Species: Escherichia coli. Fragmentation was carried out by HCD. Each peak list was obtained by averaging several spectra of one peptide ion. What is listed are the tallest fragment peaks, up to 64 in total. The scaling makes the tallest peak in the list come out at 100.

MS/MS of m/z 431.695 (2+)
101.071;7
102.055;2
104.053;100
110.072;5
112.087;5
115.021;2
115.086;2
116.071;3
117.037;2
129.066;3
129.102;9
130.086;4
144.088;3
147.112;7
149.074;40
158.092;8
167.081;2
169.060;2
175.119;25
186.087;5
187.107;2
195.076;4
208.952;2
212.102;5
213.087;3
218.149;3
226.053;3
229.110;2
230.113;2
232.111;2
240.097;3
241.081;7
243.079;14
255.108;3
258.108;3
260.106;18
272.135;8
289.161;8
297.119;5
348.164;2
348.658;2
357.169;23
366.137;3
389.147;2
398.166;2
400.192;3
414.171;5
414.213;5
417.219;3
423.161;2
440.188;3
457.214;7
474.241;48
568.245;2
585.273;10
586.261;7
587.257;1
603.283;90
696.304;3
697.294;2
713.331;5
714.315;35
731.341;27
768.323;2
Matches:
  MQEGQNR - 0.99
Calculated monoisotopic mass: 861.3763 Da
Share of listed intensity explained: 75%
Residues whose order the peaks leave open: none
Marked peaks: immonium Q 101.071, immonium E 102.055, immonium M 104.053, immonium R-NH3 112.087, y1-NH3 158.092, y1 175.119, internal GQ 186.087, y4-NH3 2+ 229.110, internal QE-CO 230.113, a2 232.111, internal QE-H2O 240.097, b2-NH3 243.079, internal QE 258.108, b2 260.106, y2-NH3 272.135, y2 289.161, y6-H2O 2+ 357.169, b3 389.147, y3-NH3 400.192, y3 417.219, y4-NH3 457.214, y4 474.241, y5-H2O 585.273, y5-NH3 586.261, y5-NH3 13C 587.257, y5 603.283, y6-H2O 713.331, y6-NH3 714.315, y6 731.341